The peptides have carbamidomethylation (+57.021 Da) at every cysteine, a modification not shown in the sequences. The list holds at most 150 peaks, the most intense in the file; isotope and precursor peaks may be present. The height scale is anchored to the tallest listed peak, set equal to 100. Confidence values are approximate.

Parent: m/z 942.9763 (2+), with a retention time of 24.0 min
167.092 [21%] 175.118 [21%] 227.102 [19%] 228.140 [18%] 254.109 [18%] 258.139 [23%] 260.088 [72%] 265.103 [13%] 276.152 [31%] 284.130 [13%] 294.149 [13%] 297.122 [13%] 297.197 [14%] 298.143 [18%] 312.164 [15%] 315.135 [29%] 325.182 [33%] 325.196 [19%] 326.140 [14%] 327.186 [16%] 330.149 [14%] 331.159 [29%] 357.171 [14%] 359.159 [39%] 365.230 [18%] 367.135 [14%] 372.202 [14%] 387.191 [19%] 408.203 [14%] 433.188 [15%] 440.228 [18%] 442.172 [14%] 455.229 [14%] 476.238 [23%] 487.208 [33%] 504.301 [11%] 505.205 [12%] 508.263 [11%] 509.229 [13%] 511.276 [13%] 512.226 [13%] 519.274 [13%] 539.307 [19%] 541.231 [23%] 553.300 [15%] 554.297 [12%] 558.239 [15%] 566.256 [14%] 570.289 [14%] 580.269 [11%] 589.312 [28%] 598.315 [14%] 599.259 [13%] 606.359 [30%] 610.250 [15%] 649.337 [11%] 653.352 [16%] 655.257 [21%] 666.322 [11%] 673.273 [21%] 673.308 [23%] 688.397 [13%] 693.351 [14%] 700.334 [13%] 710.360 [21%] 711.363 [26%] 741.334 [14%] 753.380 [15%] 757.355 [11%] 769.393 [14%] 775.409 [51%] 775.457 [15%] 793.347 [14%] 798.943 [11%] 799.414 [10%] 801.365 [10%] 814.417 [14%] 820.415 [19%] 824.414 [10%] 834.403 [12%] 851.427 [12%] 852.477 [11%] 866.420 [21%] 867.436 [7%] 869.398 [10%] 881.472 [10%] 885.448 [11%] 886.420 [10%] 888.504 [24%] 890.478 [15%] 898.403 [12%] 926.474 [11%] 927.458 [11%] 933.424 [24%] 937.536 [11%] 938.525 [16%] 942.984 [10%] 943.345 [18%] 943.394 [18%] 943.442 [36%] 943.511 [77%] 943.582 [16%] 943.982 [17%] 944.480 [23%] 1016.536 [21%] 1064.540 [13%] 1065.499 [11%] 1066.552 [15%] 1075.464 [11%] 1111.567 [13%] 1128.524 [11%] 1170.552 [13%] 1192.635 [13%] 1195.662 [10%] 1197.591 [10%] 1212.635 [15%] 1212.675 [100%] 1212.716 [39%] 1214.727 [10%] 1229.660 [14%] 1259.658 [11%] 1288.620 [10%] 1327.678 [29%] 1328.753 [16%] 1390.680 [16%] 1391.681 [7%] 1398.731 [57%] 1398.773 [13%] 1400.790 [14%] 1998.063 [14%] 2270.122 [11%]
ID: SGDVQADPVQISVIAEEK
Assignment confidence: 0.99
Modifications: none | Formula: C80H133N21O31 | Calculated mass: 1883.9476 Da | Error: -5.1 ppm | Measured neutral mass: 1883.938 Da | Residues whose order the peaks leave open: S1-D3, P8-V9, A15-E16, E17-K18
Identified fragments: 258.139: y(2)-H2O; 260.088: b(3); 276.152: y(2); 325.182: internal-PVQ; 331.159: a(4); 359.159: b(4); 387.191: y(3)-H2O; 476.238: y(4); 487.208: b(5); 541.231: b(6)-NH3; 558.239: b(6); 589.312: y(5); 655.257: b(7)-H2O; 673.273: b(7); 688.397: y(6); 775.409: y(7); 869.398: b(9); 888.504: y(8); 1016.536: y(9); 1195.662: y(11)-NH3; 1212.675: y(11); 1327.678: y(12); 1398.731: y(13)

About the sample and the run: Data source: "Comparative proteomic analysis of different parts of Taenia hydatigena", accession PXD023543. The origin of the sample is Taenia hydatigena. The enzyme used for digestion was trypsin. Measurements were performed with TripleTOF 5600 as the instrument.